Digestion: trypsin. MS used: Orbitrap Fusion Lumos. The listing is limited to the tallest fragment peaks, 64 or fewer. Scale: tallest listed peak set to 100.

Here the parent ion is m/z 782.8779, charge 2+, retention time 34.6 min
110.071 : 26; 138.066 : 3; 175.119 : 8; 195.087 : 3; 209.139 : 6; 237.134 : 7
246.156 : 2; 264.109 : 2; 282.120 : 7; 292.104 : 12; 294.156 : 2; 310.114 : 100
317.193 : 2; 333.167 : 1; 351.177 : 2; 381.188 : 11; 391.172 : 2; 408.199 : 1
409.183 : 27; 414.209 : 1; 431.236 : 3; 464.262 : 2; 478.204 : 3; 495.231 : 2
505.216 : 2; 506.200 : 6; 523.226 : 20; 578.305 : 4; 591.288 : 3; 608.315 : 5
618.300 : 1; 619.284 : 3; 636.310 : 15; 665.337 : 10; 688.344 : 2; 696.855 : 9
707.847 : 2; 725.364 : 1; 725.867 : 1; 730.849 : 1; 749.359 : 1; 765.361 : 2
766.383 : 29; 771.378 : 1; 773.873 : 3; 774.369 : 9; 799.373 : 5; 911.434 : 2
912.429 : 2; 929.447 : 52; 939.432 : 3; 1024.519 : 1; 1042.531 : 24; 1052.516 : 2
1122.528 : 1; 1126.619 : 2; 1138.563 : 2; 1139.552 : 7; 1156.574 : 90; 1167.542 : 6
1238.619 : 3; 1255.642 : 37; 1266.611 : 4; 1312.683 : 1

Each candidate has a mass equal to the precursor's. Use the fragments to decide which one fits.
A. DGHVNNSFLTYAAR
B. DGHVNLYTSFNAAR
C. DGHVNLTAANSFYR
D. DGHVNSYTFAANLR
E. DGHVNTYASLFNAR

Pick B, DGHVNLYTSFNAAR. Looking at matched b and y ions, we get 11 for A, 18 for B, 11 for C, 9 for D and 10 for E.

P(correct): 0.99
Fragment annotation: 110.071: H immonium; 175.119: y1; 195.087: int(GH); 209.139: int(HV-CO); 237.134: int(HV); 246.156: y2; 282.120: a3; 292.104: b3-H2O; 294.156: int(GHV); 310.114: b3; 317.193: y3; 351.177: int(HVN); 381.188: a4; 391.172: b4-H2O; 408.199: int(GHVN); 409.183: b4; 414.209: y4-NH3; 431.236: y4; 464.262: int(HVNL); 495.231: a5; 505.216: b5-H2O; 506.200: b5-NH3; 523.226: b5; 578.305: y5; 608.315: a6; 618.300: b6-H2O; 619.284: b6-NH3; 636.310: b6; 665.337: y6; 688.344: y12-NH3 2+; 696.855: y12 2+; 725.364: y13 2+; 725.867: y13 2+ iso1; 749.359: y7-NH3; 766.383: y7; 771.378: a7; 773.873: precursor-H2O 2+; 774.369: precursor-NH3 2+; 799.373: b7; 911.434: y8-H2O; 912.429: y8-NH3; 929.447: y8; 1024.519: y9-H2O; 1042.531: y9; 1138.563: y10-H2O; 1139.552: y10-NH3; 1156.574: y10; 1238.619: y11-NH3; 1255.642: y11